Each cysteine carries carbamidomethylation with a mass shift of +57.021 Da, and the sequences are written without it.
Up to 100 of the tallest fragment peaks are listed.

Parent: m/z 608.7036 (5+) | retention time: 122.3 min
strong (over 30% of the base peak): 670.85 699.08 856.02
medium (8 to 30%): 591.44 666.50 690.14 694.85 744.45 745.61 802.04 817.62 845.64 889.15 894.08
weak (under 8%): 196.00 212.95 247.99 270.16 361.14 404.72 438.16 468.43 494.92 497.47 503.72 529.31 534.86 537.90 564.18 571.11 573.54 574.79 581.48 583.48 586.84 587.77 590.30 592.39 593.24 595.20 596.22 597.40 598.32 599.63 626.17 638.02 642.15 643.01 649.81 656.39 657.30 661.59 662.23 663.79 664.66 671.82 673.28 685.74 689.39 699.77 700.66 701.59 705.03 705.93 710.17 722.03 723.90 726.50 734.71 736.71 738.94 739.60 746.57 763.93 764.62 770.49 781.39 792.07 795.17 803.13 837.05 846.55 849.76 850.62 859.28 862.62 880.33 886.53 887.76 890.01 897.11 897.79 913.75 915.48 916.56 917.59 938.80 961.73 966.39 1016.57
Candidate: SCLNDCYDK(+8)VSSIYDHLVK(+8)EESLIK(+8)
Estimated probability: 0.99
Mods: a heavy SILAC label on K9, a heavy SILAC label on K19 and a heavy SILAC label on K25; Formula: C112[13C]18H207N27[15N]6O45S2; Theoretical neutral mass: 3038.4791 Da; Precursor error: +0.8 ppm; Intensity explained: 27%; Cleavages seen: 9 of 24; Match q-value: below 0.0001; Source protein: 6-phosphogluconate dehydrogenase, decarboxylating (NWMN_2201, A0A0H3KID5); Organism: Staphylococcus aureus; Observed mass: 3038.482 Da; Order not fixed by the main ion series: S1-C2, C6-V10, Y14-E20, E21-K25
Peaks accounted for: y5 = 597.40, y12^2 = 745.61, y13^2 +I = 802.04, y14^2 +S = 845.64, y15^2 +S = 889.15, y20^3 = 817.62, y21^3 +D = 856.02, y22^3 +N = 894.08, b2 +SC = 247.99, b5 +LND = 590.30

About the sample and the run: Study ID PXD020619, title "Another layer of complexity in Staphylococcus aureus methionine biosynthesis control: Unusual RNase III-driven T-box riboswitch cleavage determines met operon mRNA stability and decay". Organism of origin: Staphylococcus aureus subsp. aureus str. Newman. Digestion of the proteins employed trypsin. Fragmentation method: CID. Low-resolution MS/MS; allow 0.5 m/z on fragment masses.